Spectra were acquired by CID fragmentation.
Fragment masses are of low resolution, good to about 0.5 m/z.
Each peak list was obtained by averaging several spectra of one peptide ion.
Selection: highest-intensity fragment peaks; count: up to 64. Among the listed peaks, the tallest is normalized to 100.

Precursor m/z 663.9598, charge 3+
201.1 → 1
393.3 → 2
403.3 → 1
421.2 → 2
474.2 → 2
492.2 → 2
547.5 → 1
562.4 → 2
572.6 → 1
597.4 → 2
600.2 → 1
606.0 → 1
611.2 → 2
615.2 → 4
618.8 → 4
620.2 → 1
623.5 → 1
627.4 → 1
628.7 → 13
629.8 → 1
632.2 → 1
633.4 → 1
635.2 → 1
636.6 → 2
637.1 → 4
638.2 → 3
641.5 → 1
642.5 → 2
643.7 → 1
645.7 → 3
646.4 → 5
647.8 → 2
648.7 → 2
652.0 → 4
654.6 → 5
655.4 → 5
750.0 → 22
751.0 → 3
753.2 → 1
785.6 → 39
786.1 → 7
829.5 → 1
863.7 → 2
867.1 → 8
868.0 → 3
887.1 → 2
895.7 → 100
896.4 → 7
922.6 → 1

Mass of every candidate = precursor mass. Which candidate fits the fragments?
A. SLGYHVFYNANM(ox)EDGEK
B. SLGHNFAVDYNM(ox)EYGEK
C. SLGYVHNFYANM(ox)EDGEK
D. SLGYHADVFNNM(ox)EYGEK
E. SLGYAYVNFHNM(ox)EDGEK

The answer is E, SLGYAYVNFHNM(ox)EDGEK. Matches among the b and y ions: 8 for A, 6 for B, 8 for C, 9 for D and 13 for E.

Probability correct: 99%
Labelled peaks: 393.3 a4 | 421.2 b4 | 618.8 y10²⁺ | 750.0 y12²⁺ | 785.6 y13²⁺ | 867.1 y14²⁺ | 895.7 y15²⁺